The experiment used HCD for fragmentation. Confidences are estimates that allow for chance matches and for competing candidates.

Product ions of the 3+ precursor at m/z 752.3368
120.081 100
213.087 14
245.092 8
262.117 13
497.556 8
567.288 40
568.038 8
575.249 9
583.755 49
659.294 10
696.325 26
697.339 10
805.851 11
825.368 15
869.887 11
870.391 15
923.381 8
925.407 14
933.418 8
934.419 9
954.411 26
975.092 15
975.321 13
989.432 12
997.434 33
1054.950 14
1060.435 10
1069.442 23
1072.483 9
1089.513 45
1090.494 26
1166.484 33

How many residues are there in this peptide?
Peptide length = 19 residues.

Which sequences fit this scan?
FNQQQRTGEPDEEEGTFRS
Assignment confidence: 99%

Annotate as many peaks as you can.
120.081 = F immonium | 213.087 = int PD | 245.092 = b2-NH3+ | 262.117 = b2+ | 567.288 = y5+ | 575.249 = y10-NH3++ | 583.755 = y10++ | 696.325 = y6+ | 825.368 = y7+ | 933.418 = y16++ | 954.411 = y8+ | 997.434 = b17++ | 1069.442 = y9+ | 1072.483 = b9-NH3+ | 1089.513 = b9+ | 1166.484 = y10+

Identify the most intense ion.
That peak, m/z 120.081, is F immonium: the immonium ion of phenylalanine.

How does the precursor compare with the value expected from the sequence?
Referenced to the computed m/z of 752.3368, the error is 0.0 ppm.

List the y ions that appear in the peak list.
y5, y6, y7, y8, y9, y10 and y16.